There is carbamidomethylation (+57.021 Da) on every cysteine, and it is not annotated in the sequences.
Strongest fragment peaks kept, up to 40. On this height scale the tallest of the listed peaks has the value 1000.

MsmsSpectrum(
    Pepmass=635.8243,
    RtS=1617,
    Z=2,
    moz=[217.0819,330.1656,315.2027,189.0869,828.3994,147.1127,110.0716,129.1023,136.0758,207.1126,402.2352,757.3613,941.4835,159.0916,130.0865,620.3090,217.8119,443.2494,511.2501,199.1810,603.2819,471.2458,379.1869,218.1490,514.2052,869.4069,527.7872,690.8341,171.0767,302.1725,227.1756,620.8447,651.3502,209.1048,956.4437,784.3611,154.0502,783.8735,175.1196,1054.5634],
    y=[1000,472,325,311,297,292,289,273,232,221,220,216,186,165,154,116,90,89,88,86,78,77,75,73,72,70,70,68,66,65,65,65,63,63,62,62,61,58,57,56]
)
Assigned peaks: 217.0819: b2; 330.1656: b3; 315.2027: y3; 189.0869: a2; 828.3994: y7; 147.1127: y1; 110.0716: imm(H); 129.1023: y1-H2O; 402.2352: y4; 757.3613: y6; 941.4835: y8; 159.0916: imm(W); 130.0865: y1-NH3; 620.3090: y5; 443.2494: b4; 199.1810: int IL-CO; 603.2819: y5-NH3; 471.2458: y8^2; 379.1869: y6^2; 218.1490: y2; 514.2052: int AHW[Dioxidation]S; 869.4069: b7; 527.7872: y9^2; 302.1725: a3; 227.1756: int IL; 651.3502: b6; 209.1048: int AH; 956.4437: b8; 1054.5634: y9
Proposed sequence: SEILAHW[Dioxidation]SPAK, strong
Elemental formula: C57H87N15O18
Theoretical neutral mass: 1269.6354 Da
Intensity explained: 83%
Cleavages seen: 9 of 10
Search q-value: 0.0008
Species: Homo sapiens
Neutral mass: 1269.634 Da

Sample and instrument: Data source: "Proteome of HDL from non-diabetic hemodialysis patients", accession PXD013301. This one is from Homo sapiens. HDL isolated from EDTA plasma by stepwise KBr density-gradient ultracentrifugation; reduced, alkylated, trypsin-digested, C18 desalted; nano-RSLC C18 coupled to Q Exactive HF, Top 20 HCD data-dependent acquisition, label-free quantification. The protein sample was treated with trypsin for digestion.